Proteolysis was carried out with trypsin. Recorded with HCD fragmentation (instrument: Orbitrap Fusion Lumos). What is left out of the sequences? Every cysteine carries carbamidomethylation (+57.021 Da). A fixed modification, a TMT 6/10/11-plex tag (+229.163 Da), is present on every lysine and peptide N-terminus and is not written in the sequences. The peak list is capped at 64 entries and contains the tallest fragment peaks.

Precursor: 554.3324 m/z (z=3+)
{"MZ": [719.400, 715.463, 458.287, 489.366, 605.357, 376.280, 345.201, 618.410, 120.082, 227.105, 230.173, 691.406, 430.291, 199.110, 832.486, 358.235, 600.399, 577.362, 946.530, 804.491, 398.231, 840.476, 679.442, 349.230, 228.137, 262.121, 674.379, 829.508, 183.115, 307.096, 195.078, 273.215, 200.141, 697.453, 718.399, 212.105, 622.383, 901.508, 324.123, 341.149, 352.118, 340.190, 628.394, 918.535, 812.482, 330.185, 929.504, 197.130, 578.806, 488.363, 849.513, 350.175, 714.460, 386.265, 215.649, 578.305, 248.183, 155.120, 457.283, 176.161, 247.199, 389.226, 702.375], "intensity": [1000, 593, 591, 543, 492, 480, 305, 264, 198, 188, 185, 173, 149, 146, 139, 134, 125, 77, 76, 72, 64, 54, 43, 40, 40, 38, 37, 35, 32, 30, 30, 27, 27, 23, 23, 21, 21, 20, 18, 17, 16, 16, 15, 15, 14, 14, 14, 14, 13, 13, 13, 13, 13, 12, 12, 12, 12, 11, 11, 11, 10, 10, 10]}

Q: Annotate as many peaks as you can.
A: [(120.082, "imm. F"), (199.110, "internal PE-CO"), (200.141, "internal NI-CO"), (212.105, "internal NP"), (227.105, "internal PE"), (228.137, "internal NI"), (230.173, "whole tag"), (262.121, "internal FN"), (340.190, "internal PEI"), (341.149, "internal NPE"), (345.201, "b1"), (349.230, "y4-H2O²⁺"), (358.235, "y4²⁺"), (376.280, "y1"), (430.291, "a2"), (458.287, "b2"), (489.366, "y2"), (577.362, "a3"), (600.399, "y3-H2O"), (605.357, "b3"), (618.410, "y3"), (691.406, "a4"), (697.453, "y4-H2O"), (702.375, "b4-NH3"), (715.463, "y4"), (719.400, "b4"), (804.491, "a5"), (812.482, "y5-NH3"), (829.508, "y5"), (832.486, "b5"), (918.535, "a6"), (929.504, "b6-NH3"), (946.530, "b6")]

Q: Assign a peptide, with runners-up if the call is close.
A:
1. DIFNINPEIK, 99%

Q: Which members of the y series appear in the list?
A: y1, y2, y3, y4 and y5.

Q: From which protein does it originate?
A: Hydrogenase accessory protein HypB (Dhaf_4943, B8G0K0), residues 185 to 194.